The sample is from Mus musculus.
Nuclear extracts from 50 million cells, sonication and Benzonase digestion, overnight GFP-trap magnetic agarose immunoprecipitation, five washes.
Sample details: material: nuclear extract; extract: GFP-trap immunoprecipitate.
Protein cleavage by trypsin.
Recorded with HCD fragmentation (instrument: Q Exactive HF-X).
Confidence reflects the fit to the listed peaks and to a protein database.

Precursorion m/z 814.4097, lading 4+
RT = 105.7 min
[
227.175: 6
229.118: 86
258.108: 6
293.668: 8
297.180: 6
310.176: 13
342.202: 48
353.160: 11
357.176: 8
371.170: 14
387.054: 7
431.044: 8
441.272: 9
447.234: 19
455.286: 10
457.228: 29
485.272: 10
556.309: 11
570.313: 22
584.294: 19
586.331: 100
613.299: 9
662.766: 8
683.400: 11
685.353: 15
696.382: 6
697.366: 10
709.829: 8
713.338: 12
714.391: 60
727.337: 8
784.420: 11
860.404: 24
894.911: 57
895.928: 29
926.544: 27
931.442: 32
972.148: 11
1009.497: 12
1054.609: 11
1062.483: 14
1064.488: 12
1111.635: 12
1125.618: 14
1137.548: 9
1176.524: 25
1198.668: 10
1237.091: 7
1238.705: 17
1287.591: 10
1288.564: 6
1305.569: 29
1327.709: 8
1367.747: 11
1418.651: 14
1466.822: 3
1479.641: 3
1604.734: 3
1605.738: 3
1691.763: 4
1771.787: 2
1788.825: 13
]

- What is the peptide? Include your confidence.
  DLLDLLVEAKQEVPSWLENMAFEHHYK, confident

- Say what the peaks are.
  310.18  y2
447.23  y3
584.29  y4
713.34  y5
860.40  y6
931.44  y7
1062.48  y8
1176.52  y9
1305.57  y10
1418.65  y11
709.83  y11²⁺
1604.73  y12
1691.76  y13
1788.83  y14
894.91  y14²⁺
1237.09  y20²⁺
229.12  b2
342.20  b3
457.23  b4
570.31  b5
683.40  b6
1238.71  b11
1367.75  b12
1466.82  b13
1771.79  y14-NH3
1064.49  y17-NH3²⁺
227.18  LL internal
258.11  QE internal
353.16  PSW-H2O internal
357.18  QEV internal
371.17  PSW internal
441.27  DLLV internal
455.29  LLDL internal
485.27  KQEV internal
613.30  PSWLE internal
727.34  PSWLEN internal
1605.74  y12 M+1

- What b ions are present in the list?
  b2, b3, b4, b5, b6, b11, b12 and b13.